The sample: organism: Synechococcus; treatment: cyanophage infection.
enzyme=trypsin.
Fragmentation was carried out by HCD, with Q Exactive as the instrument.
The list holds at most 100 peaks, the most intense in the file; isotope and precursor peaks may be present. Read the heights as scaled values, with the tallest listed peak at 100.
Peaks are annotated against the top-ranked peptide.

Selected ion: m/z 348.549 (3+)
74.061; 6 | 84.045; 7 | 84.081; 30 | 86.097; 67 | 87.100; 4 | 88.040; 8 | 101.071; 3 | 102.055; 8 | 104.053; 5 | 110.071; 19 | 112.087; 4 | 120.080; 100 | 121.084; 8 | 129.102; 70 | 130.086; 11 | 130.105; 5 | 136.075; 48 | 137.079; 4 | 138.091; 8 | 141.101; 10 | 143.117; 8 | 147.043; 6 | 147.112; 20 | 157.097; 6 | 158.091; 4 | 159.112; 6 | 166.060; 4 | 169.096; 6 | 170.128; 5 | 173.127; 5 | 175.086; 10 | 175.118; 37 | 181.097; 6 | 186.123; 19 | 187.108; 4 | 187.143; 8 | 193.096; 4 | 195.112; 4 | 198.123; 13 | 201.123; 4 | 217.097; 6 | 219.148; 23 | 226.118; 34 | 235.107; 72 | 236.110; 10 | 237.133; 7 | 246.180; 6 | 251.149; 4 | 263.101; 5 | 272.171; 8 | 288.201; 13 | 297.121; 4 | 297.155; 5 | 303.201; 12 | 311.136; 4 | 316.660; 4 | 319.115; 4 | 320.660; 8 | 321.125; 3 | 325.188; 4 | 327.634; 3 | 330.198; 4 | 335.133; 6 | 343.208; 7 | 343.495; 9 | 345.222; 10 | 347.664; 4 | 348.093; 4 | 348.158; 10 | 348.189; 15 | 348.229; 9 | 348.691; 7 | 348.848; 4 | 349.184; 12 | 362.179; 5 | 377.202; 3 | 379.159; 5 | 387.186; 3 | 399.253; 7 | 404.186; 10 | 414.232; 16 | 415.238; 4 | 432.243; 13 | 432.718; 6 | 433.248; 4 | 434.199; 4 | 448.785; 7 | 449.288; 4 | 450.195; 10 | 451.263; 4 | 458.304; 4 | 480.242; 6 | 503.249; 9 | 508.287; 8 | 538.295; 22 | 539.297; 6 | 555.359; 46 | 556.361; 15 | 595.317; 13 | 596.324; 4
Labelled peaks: 86.097 Imm-L/I | 87.100 Imm-L/I isotope | 112.087 Imm-R-NH3 | 120.080 Imm-F | 121.084 Imm-F isotope | 158.091 y1-NH3 | 175.118 y1 | 219.148 a2 | 345.222 y3 | 399.253 y7²⁺ | 448.785 y8²⁺ | 449.288 y8²⁺ isotope | 458.304 y4 | 555.359 y5 | 556.361 y5 isotope
Potential peptides:
* FVGK(cam)PLVAR [favoured]
Measured neutral mass: 1042.625 Da